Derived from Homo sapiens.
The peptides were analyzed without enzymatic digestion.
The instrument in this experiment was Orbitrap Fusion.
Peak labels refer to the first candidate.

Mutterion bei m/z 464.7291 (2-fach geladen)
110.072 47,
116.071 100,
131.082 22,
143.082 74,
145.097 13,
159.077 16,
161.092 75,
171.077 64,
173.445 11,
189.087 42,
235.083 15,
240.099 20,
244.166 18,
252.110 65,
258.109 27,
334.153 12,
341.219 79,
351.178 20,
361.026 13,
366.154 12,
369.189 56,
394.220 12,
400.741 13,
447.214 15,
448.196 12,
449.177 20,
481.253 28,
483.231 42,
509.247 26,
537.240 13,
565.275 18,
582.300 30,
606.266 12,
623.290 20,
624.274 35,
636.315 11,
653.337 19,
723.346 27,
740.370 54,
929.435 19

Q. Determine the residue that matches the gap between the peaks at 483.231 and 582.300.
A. A residue mass of 99.068, that of valine (V), matches the observed gap of 99.069.

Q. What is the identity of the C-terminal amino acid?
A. Valine (V).

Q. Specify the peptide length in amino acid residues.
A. 9 residues long.

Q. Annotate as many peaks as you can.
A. y3 (369.189); y4 (483.231); y5 (582.300); y6 (653.337); y7 (740.370); b2 (189.087); y3-H2O (351.178); y5-NH3 (565.275); y6-NH3 (636.315); y7-NH3 (723.346); b2-H2O (171.077); b3-H2O (258.109); a2 (161.092); int SA-CO (131.082); int SA (159.077); int NH (252.110); int NHN (366.154); H immonium (110.072)

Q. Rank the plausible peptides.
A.
1) STSAVNHNV (0.99)

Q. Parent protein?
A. Tight junction protein 1 (TJP1, Q07157), residues 941 to 949.